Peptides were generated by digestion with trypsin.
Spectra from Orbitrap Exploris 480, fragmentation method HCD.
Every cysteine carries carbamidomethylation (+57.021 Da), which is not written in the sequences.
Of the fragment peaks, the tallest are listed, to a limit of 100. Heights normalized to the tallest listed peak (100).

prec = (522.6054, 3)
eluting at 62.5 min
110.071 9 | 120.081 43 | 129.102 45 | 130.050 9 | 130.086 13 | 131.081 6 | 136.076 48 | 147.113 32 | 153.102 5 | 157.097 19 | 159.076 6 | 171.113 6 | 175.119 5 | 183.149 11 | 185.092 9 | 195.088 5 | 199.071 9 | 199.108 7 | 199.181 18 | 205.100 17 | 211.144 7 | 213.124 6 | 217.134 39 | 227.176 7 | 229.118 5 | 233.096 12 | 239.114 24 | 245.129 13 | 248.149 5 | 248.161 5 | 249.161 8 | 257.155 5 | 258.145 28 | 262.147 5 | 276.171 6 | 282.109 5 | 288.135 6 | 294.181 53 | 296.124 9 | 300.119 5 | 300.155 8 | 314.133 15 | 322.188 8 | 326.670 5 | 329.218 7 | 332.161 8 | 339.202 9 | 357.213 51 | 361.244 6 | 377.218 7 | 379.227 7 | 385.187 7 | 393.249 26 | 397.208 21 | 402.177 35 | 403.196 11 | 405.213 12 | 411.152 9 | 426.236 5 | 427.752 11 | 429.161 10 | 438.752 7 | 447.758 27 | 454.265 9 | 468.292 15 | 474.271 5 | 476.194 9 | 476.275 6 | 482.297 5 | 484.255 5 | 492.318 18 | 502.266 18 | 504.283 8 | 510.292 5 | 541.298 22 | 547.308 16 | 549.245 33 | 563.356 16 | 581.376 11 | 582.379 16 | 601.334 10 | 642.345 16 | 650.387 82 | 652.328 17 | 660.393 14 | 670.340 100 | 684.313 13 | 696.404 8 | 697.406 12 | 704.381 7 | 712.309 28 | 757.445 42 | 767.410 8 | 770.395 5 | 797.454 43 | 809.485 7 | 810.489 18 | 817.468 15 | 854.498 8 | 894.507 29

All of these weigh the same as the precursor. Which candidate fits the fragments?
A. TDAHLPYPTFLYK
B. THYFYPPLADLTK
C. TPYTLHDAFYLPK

THYFYPPLADLTK, listed as B. Series b and y, matched ions: 1 for A, 14 for B and 2 for C.

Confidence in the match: high
Peaks accounted for:
147.113  y1
248.161  y2
361.244  y3
476.275  y4
547.308  y5
660.393  y6
757.445  y7
379.227  y7(2+)
854.498  y8
427.752  y8(2+)
239.114  b2
402.177  b3
549.245  b4
712.309  b5
129.102  y1-H2O
130.086  y1-NH3
322.188  y6-NH3(2+)
684.313  a5
300.155  int(LAD)
397.208  int(PLAD)
510.292  int(PLADL)
110.071  imm H
120.081  imm F
136.076  imm Y
Likely also present: KIDPSEPFSAVVFK/3 at m/z 521.95, with y2 294.181, b3 357.213, y3 393.249, b4 454.265, y4 492.318, b5 541.298, y5 563.356, y6 650.387, b6 670.340, y7 797.454, y8 894.507